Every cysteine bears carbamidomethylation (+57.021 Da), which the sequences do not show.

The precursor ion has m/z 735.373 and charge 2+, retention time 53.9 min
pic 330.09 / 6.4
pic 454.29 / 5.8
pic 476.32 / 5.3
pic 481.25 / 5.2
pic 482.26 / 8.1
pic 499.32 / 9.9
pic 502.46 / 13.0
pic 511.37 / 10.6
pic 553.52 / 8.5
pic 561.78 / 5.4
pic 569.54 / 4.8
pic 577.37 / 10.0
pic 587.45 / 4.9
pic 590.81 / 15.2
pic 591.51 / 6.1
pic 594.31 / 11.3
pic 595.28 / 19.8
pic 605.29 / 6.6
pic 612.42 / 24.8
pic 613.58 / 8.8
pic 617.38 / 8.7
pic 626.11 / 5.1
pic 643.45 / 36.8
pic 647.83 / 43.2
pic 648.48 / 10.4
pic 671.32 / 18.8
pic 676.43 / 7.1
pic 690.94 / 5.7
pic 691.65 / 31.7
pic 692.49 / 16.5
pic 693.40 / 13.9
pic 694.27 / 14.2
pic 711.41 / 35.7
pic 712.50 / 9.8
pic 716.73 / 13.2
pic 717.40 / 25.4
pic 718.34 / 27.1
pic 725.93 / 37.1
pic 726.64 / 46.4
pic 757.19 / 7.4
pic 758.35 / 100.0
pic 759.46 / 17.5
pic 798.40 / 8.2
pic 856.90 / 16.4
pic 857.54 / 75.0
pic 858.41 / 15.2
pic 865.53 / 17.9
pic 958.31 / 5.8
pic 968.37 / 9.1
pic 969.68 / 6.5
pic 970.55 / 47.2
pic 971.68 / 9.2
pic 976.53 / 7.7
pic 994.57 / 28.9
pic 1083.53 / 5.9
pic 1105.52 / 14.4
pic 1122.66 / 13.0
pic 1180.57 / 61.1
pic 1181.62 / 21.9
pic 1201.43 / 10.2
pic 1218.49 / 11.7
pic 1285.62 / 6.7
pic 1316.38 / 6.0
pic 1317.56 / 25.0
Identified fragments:
- 502.46: y4
- 617.38: y5 +D
- 718.34: y6 +T
- 865.53: y7 +F
- 994.57: y8 +E
- 1122.66: y9 +Q
- 561.78: y9++
- 1285.62: y10 +Y
- 643.45: y10++
- 691.65: y11++ +P
- 476.32: b4
- 605.29: b5 +E
- 968.37: b8 +FTD
- 1105.52: b9 +H
- 1218.49: b10 +L
- 1317.56: b11 +V
- 976.53: y8-H2O
- 330.09: b3-H2O
- 577.37: a5
- 726.64: prec-H2O++
Possible identities:
#1 SPYQEFTDHLVK[Label:13C(6)] (confident)
Share of listed intensity explained: 29%
Protein: Small ribosomal subunit protein uS5 (Rps2, P25444)
Species: Mus musculus
Stretches of unproven order: none

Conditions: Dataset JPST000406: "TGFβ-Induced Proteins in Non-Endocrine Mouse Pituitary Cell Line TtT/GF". Species: Mus musculus. Recorded for this sample: strain: TtT/GF; material: cultured cells; silac mix: vehicle (light) and TGFβ (heavy); fraction: fraction 10. Cleaved with trypsin. Instrument for these spectra: LTQ Orbitrap. Expect fragment mass errors of up to 0.5 m/z.